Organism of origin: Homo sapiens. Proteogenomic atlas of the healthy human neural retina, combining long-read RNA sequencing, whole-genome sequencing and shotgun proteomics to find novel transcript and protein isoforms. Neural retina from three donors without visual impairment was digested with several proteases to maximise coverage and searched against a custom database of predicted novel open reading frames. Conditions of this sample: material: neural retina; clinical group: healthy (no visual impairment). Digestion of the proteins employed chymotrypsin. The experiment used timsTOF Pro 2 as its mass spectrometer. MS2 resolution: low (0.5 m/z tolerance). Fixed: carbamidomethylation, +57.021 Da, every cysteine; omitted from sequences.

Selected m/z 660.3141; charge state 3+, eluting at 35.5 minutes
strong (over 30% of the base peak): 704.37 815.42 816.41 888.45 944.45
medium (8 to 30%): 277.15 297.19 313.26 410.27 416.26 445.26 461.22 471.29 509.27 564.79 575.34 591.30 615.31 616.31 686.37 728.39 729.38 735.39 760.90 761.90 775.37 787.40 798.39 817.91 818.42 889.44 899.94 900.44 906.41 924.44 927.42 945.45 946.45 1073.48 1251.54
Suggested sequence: IGGLSFETTEESLRNYY (99%)
Mods: none | Molecular formula: C88H131N21O31 | Calculated monoisotopic mass: 1977.9320 Da | Explained intensity: 70% | Protein's organism: Homo sapiens | Observed mass: 1977.920 Da | Residues whose order the peaks leave open: I1-F6
Ion assignments: y6 (815.42) | y7 (944.45) | y6 13C (816.41) | b7 (704.37) | b9-H2O (888.45) | b6 (575.34) | y4 (615.31) | b8-H2O (787.40) | a4 (313.26) | y7 13C (945.45) | b9-H2O 13C (889.44) | y5 (728.39) | y8 (1073.48) | b10-H2O²⁺ (509.27) | b14²⁺ (760.90) | y6-NH3 (798.39) | b15²⁺ (817.91) | y7-NH3 (927.42) | b5-H2O (410.27) | y4 13C (616.31) | b12 (1251.54) | b7-H2O (686.37) | y16-H2O²⁺ (924.44) | b9 (906.41)